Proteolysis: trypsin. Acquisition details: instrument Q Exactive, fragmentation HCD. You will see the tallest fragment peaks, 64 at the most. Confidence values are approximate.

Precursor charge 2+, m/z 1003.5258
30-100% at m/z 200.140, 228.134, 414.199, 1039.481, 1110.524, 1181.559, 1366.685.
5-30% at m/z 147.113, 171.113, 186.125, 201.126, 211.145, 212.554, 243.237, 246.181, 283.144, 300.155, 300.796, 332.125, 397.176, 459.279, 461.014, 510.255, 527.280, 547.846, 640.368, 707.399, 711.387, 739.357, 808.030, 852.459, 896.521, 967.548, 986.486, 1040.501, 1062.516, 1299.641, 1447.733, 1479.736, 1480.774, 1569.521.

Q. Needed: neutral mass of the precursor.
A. 2005.037 Da. Working: subtract the proton mass 1.00728 from the m/z, then multiply by 2.

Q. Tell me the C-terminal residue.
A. Lysine (K).

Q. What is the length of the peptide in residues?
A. A total of 18 residues.

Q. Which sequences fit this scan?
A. NLGEILK(+57.02)AAGC(+57.02)DFTNVVK
Estimated probability: 90%

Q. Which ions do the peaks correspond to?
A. 147.11 is y1; 171.11 is internal-LG; 200.14 is a2; 228.13 is b2; 246.18 is y2; 300.16 is internal-LGE; 397.18 is b4-NH3; 414.20 is b4; 510.26 is b5-NH3; 527.28 is b5; 640.37 is b6; 707.40 is y6; 896.52 is b8; 967.55 is b9; 1039.48 is y9; 1110.52 is y10; 1181.56 is y11; 1299.64 is b12; 1366.69 is y12

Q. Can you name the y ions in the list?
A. y1, y2, y6, y9, y10, y11 and y12.

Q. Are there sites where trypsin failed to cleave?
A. None present.

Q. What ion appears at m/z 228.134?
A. The signal at m/z 228.134 corresponds to b2, namely the first 2 residues (NL), charge 1+.

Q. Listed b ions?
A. b2, b4, b5, b6, b8, b9 and b12.